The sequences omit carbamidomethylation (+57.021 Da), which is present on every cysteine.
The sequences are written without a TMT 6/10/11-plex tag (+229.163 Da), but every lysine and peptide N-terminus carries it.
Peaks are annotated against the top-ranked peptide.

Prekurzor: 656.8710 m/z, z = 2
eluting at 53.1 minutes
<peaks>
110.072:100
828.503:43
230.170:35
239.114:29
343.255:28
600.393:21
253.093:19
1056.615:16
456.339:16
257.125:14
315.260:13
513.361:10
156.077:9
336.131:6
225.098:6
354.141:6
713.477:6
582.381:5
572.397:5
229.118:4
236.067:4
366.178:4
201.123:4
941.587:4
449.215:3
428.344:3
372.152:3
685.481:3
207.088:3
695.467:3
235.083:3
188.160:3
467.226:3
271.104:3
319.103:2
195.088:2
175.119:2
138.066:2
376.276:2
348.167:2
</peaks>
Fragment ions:
110.072  imm(H)
201.123  internal SI
225.098  internal DH-CO
229.118  internal ID
230.170  whole tag
239.114  y(2)-H2O+
253.093  internal DH
257.125  y(2)+
315.260  a(1)+
343.255  b(1)+
354.141  y(3)-H2O+
366.178  internal IDH
372.152  y(3)+
428.344  a(2)+
456.339  b(2)+
467.226  y(4)-H2O+
513.361  b(3)+
572.397  a(4)+
582.381  b(4)-H2O+
600.393  b(4)+
685.481  a(5)+
695.467  b(5)-H2O+
713.477  b(5)+
828.503  b(6)+
941.587  b(7)+
1056.615  b(8)+
Best hit: LLGSIDIDHT (weak); alternatively LLGSLDIDHT (weak)
I/L variants: identical fragment masses.

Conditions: Sample organism: Mus musculus. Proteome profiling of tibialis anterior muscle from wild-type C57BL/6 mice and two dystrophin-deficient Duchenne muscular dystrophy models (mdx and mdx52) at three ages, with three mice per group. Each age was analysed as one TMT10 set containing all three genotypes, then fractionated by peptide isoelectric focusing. Conditions of this sample: strain: C57BL/6 background; material: tibialis anterior muscle; health: mixed: healthy and Duchenne muscular dystrophy models; multiplexed genotypes: wild type, mdx, mdx52 (3 mice each); fraction: IEF fraction 24. For digestion, trypsin was used. Acquired on Q Exactive with HCD.